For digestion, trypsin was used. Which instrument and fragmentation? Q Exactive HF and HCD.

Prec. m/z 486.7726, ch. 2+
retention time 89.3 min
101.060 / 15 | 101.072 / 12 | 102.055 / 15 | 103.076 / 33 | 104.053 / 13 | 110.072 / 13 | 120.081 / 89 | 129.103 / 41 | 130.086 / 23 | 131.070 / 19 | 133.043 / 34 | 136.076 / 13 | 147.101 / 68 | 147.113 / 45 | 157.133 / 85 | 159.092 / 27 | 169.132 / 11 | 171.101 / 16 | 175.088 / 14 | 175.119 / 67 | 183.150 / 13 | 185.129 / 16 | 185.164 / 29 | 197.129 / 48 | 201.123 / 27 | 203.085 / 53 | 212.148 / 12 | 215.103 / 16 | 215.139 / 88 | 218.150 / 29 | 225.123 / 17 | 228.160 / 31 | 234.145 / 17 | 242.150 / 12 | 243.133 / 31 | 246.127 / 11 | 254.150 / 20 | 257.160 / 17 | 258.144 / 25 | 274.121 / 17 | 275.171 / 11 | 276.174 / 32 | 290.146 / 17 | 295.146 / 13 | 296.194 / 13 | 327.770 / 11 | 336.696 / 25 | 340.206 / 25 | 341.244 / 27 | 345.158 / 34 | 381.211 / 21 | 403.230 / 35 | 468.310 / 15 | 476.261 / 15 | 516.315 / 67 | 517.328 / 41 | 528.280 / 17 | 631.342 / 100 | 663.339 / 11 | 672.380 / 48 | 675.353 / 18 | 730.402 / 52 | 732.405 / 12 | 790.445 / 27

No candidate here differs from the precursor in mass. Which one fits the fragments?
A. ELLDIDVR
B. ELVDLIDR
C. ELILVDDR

Selected: B, ELVDLIDR. Counting the matched b and y ions gives 3 for A, 7 for B and 4 for C.

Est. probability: 0.99
Peak annotations:
102.055	a1
175.119	y1
215.139	a2
225.123	b2-H2O
243.133	b2
290.146	y2
403.230	y3
516.315	y4
631.342	y5
730.402	y6